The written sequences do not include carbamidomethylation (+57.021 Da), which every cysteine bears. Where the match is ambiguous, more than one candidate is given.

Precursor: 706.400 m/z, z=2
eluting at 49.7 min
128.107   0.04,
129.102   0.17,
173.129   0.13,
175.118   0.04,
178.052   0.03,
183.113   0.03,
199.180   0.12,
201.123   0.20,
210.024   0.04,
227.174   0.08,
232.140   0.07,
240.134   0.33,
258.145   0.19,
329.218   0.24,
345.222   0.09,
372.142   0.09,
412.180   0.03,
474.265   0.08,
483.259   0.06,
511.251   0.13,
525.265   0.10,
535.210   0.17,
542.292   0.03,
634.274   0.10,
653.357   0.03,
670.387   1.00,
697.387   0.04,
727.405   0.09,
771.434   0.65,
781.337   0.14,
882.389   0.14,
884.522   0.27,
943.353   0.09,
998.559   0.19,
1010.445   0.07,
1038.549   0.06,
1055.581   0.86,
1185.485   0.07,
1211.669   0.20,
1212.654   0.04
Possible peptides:
1) VTGVGNLTPVELGR 99%
PTMs: none; Explained intensity: 70%; Bonds covered: 11 of 13; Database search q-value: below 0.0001; From protein: Serine protease PepD (RAM_42775, A0A9R0P622); Organism: Amycolatopsis mediterranei; Neutral mass: 1410.785 Da; Order not fixed by the main ion series: V1-T2, P9-V10
What each peak is:
mz,ion
175.118,y_1
232.140,y_2
345.222,y_3
474.265,y_4
670.387,y_6
771.434,y_7
884.522,y_8
998.559,y_9
1055.581,y_10
1211.669,y_12
201.123,b_2
258.145,b_3
653.357,y_6-NH3
1038.549,y_10-NH3
183.113,b_2-H2O
240.134,b_3-H2O
511.251,b_6-NH3
173.129,a_2
697.387,prec-H2O++

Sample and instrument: Source species: Amycolatopsis mediterranei S699. Sample conditions: material: cells. Digestion of the proteins employed trypsin. For these measurements the instrument was Q Exactive.